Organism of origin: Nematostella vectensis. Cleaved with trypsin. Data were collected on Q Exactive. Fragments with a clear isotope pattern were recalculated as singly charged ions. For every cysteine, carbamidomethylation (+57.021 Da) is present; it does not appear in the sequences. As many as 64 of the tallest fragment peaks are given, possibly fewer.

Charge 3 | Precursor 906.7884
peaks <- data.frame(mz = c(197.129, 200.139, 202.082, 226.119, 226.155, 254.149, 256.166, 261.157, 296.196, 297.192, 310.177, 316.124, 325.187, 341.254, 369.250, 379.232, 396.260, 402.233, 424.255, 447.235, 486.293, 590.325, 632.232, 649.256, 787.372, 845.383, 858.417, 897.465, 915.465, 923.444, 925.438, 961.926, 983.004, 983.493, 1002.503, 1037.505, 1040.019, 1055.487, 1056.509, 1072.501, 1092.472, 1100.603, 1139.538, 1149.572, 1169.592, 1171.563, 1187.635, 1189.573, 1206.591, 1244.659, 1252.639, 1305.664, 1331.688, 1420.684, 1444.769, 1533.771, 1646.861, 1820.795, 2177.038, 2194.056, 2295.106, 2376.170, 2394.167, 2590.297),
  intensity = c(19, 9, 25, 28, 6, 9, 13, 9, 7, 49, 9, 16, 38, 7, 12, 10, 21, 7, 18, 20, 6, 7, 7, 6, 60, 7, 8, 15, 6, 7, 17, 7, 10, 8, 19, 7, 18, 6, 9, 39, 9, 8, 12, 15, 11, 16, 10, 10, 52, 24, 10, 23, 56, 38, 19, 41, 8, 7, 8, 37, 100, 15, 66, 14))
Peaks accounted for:
2295.106 → y_20
2394.167 → y_21
787.372 → y_6
1206.591 → y_10
297.192 → a_4
1533.771 → y_13
1072.501 → b_11
1420.684 → y_12
325.187 → b_4
2194.056 → y_19
226.119 → b_3
1305.664 → y_11
396.260 → a_5
447.235 → y_3
197.129 → int PV
1002.503 → y_8
424.255 → b_5
1040.019 → y_18²⁺
925.438 → b_10
1149.572 → y_9
2376.170 → y_21-H2O
897.465 → y_15²⁺
2590.297 → y_23
1139.538 → y_20-NH3²⁺
983.004 → y_17²⁺
1189.573 → y_10-NH3
261.157 → y_2
254.149 → int GPV
1646.861 → y_14
2177.038 → y_19-NH3
296.196 → int PVV
915.465 → y_7
1055.487 → b_11-NH3
226.155 → int KP
ID: AGPVVTDNGNFIIDVGFSKPQDWNK (99%)
Modifications: none; Calculated mass: 2717.3449 Da; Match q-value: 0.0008; Taxon: Nematostella vectensis; Measured neutral mass: 2717.343 Da; Stretches of unproven order: A1-G2, G9-N10, P20-D22, N24-K25